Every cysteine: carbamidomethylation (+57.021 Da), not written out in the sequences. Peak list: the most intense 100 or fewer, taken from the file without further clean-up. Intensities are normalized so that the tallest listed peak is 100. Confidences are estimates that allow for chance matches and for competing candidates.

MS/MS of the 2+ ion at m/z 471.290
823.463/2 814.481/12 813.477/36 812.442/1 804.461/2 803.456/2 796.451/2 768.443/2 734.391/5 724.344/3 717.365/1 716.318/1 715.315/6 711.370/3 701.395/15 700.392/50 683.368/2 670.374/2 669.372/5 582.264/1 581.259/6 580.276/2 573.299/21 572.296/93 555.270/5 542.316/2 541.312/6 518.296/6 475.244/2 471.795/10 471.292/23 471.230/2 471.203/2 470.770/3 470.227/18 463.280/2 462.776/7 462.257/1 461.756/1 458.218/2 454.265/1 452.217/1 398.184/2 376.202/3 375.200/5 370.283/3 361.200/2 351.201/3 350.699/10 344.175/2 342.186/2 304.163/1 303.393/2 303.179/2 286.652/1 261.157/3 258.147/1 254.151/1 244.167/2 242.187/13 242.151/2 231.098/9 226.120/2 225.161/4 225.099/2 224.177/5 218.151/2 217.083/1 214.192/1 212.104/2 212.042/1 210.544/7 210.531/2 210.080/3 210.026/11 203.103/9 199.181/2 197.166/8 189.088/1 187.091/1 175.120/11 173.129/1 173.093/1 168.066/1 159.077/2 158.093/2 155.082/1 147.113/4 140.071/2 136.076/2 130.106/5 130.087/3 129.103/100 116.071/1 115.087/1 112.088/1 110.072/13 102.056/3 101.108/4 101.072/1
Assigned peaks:
y1	175.120
y2	361.200
y3	475.244
y4	572.296
y4^2+	286.652
y5	700.392
y5^2+	350.699
y6	813.477
b2	242.187
b3	370.283
y1-NH3	158.093
y2-NH3	344.175
y3-NH3	458.218
y4-NH3	555.270
y5-NH3	683.368
y5-NH3^2+	342.186
y6-NH3	796.451
b2-H2O	224.177
b2-NH3	225.161
a1	101.108
a2	214.192
prec-NH3^2+	462.776
prec^2+	471.292
internal PN	212.104
internal PNW	398.184
imm(R-NH3)	112.088
y5^2+ isotope	351.201
prec-NH3^2+ isotope	463.280
prec^2+ isotope	471.795
y4 isotope	573.299
y5 isotope	701.395
y6 isotope	814.481
Ranked matches:
#1 KLKPNWR (0.99)
Mods: none
Theoretical neutral mass: 940.5607 Da
Matched intensity: 53%
Backbone bonds with an ion: 6 of 6
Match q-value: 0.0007
Protein: 2-oxoisovalerate dehydrogenase subunit alpha (Bckdha, Q9VHB8)
Protein positions: 394-400
Precursor neutral mass: 940.565 Da

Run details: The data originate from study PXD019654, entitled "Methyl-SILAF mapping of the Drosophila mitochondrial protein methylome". Species sampled: Drosophila melanogaster. Digestion: trypsin. Which fragmentation method? HCD.